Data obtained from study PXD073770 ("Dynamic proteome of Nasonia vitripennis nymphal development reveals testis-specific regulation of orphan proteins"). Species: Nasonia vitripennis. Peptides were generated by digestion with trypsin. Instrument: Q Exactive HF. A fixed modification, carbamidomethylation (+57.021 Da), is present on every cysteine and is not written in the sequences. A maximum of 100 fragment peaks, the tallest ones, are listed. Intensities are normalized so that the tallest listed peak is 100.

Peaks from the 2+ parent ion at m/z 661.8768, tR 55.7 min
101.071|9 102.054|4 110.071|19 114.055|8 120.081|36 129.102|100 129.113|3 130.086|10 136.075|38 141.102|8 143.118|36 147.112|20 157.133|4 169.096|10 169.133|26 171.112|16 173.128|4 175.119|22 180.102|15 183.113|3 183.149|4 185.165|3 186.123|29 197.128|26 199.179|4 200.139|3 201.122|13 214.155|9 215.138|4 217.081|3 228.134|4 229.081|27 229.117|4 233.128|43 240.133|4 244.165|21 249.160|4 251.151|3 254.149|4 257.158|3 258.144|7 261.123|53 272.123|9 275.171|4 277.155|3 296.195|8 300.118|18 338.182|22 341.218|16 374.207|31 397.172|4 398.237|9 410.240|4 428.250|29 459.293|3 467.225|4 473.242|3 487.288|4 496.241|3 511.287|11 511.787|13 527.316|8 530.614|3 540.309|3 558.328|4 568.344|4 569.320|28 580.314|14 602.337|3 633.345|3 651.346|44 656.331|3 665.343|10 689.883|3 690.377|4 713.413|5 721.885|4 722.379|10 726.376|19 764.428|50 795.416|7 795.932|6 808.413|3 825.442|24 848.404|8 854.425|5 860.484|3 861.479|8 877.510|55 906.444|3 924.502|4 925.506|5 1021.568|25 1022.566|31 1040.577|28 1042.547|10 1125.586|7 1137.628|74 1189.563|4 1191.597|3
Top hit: GKPYLIALEYR
Posterior probability: 99%
Theoretical neutral mass: 1321.7394 Da; Matched intensity: 36%; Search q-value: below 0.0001; Observed mass: 1321.739 Da
Ion assignments: 175.119 = y1 | 338.182 = y2 | 467.225 = y3 | 580.314 = y4 | 651.346 = y5 | 764.428 = y6 | 877.510 = y7 | 1040.577 = y8 | 1137.628 = y9 | 569.320 = y9^2+ | 186.123 = b2 | 374.207 = y6-NH3^2+ | 860.484 = y7-NH3 | 1022.566 = y8-H2O | 511.787 = y8-H2O^2+ | 169.096 = b2-NH3 | 487.288 = int(PYLI) | 558.328 = int(PYLIA) | 102.054 = Imm-E | 129.113 = Imm-R | 136.075 = Imm-Y